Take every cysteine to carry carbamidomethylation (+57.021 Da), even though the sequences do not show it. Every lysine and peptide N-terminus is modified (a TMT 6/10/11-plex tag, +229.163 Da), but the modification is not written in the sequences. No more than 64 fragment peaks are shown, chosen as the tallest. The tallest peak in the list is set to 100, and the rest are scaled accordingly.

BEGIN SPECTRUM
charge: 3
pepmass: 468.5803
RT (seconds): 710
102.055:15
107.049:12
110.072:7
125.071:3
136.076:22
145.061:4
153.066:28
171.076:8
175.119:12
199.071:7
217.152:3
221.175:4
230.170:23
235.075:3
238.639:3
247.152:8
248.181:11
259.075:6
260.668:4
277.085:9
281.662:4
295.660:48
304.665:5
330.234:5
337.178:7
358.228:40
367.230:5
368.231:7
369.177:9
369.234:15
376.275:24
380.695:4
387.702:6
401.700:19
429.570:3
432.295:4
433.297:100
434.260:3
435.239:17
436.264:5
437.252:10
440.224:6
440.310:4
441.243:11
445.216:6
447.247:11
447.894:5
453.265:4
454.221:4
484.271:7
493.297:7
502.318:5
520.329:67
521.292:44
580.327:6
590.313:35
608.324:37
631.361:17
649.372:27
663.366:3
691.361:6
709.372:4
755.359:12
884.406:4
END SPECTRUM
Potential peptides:
1) QYSM(+15.99)ESGK	0.99
Explained intensity: 62%
Backbone bonds with an ion: 7 of 7
Protein match: Transcription termination factor Rho (rho, A0A6P1ZIF2)
Location: 161-168
Fragment ions: 102.055 imm. E; 136.076 imm. Y; 145.061 int SG; 217.152 y2 2+; 230.170 whole tag; 235.075 int SM(+15.99); 259.075 int M(+15.99)E-H2O; 260.668 y3 2+; 277.085 int M(+15.99)E; 330.234 a1; 358.228 b1; 376.275 y1; 433.297 y2; 447.247 parent-CH4SO 3+; 493.297 a2; 502.318 y3-H2O; 520.329 y3; 521.292 b2; 580.327 a3; 590.313 b3-H2O; 608.324 b3; 631.361 y4-H2O; 649.372 y4; 691.361 b4-CH4SO; 755.359 b4; 884.406 b5

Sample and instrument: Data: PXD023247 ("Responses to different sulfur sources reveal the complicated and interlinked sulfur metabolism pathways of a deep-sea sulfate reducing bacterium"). Material from Oceanidesulfovibrio marinus was analysed. Cells lysed by sonication in 8 M urea; reduced, alkylated, trypsin digested; TMT labelled, pooled; high-pH reverse-phase fractionation; nanoLC-MS/MS on Q Exactive Plus, NSI positive mode, data-dependent acquisition. Recorded for this sample: run type: fraction series; strain: CS1; material: cells. The digestion used trypsin. Acquisition details: instrument Q Exactive Plus, fragmentation HCD.